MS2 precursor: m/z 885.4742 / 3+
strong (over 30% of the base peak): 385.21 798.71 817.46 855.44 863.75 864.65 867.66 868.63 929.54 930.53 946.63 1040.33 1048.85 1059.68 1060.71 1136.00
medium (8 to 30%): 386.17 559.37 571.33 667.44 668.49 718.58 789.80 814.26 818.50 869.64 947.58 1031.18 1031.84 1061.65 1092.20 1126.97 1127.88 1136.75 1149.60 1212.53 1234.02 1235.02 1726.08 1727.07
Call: [Carbamidomethyl]-AILSEFVEIPAENRVPSSVSSPVAV (confidence 30%); alternatively AILSE[Carbamidomethyl]FVEIPAENRVPSSVSSPVAV (confidence 5%); alternatively anything else (confidence 65%)
These differ only in where the modification sits.
Neutral mass: 2653.401 Da
Assignments (top candidate): 929.54 y10; 863.75 b15²⁺; 1059.68 b9; 946.63 b8; 385.21 y4; 1048.85 b19²⁺; 1136.00 b21²⁺; 930.53 y10+i; 798.71 y16²⁺; 855.44 y17²⁺; 817.46 b7; 559.37 y6; 814.26 b14²⁺; 947.58 b8+i; 1126.97 b21-H2O²⁺ or b21-NH3²⁺; 1234.02 b23²⁺; 1726.08 b15; 386.17 y4+i; 1092.20 b20²⁺; 571.33 b5

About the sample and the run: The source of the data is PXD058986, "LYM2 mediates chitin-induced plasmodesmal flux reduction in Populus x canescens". The sample material stems from Populus tremula x Populus alba. Conditions of this sample: strain: INRA 717-1B4; material: leaf; extract: chitin bead affinity pull-down, SDS-PAGE gel slice in-gel tryptic digest. The sample was digested using trypsin. Analysis was carried out on LTQ Orbitrap Velos. Fragment masses are of low resolution, good to about 0.5 m/z.